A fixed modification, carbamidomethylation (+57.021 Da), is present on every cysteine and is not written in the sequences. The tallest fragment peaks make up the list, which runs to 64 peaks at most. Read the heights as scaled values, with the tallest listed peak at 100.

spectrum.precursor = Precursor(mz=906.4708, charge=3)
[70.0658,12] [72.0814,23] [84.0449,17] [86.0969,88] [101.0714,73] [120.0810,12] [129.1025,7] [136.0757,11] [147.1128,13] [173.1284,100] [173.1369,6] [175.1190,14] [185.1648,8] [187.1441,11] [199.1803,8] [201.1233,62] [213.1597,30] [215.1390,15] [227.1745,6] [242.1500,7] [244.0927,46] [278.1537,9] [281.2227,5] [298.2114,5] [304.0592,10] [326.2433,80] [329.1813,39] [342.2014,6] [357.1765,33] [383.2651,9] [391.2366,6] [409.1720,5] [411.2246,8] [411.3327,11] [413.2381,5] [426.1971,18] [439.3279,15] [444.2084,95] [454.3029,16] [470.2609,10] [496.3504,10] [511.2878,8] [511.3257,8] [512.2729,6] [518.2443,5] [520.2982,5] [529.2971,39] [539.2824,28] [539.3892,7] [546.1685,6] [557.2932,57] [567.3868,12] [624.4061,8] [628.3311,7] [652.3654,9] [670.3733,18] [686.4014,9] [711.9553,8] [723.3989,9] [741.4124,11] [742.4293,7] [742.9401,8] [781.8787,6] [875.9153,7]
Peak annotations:
72.0814: immonium V
84.0449: immonium E-H2O
86.0969: immonium L/I
101.0714: immonium Q
173.1284: a(2)
175.1190: y(1)
187.1441: int LT-CO
199.1803: int II-CO
201.1233: b(2)
215.1390: int LT
227.1745: int II
242.1500: int LQ
244.0927: int QD
298.2114: int IIA
329.1813: b(3)
342.2014: int DII
357.1765: int LQD
413.2381: int DIIA
426.1971: b(4)-H2O
444.2084: b(4)
470.2609: int LQDI
529.2971: a(5)
539.2824: b(5)-H2O
557.2932: b(5)
652.3654: b(6)-H2O
670.3733: b(6)
723.3989: b(7)-H2O
741.4124: b(7)
781.8787: y(13)++
875.9153: y(15)++
Ranked matches: {"SLQDIIAILGMDELSEEDKLTVER": "high, 90%"}
Elemental formula: C116H197N29O43S
Calculated mass: 2716.3841 Da
Precursor error: +2.4 ppm
Explained intensity: 69%
Backbone bonds with an ion: 9 of 23
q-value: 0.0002
From protein: ATP synthase subunit beta (CNAG_05918, J9VPP7)
Protein positions: 451-474
Observed mass: 2716.391 Da
Order not fixed by the main ion series: S1-L2, G10-M11, D12-E23

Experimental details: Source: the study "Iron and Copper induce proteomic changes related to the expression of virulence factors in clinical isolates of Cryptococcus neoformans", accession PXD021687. The origin of the sample is Cryptococcus neoformans VNI. Cells were broken by bead beating in lysis buffer and the cytoplasmic extract was cleaned on a concentrator gel. Proteins were reduced, alkylated and digested in-gel with trypsin. Label-free nanoLC-MS/MS was run on an EASY-nLC1000 with a Q Exactive HF. Recorded for this sample: strain: clinical isolate 2807 (VNI); material: cytoplasmic protein extract of yeast cells; medium: minimal medium. Protease used: trypsin. Data were collected on Q Exactive HF.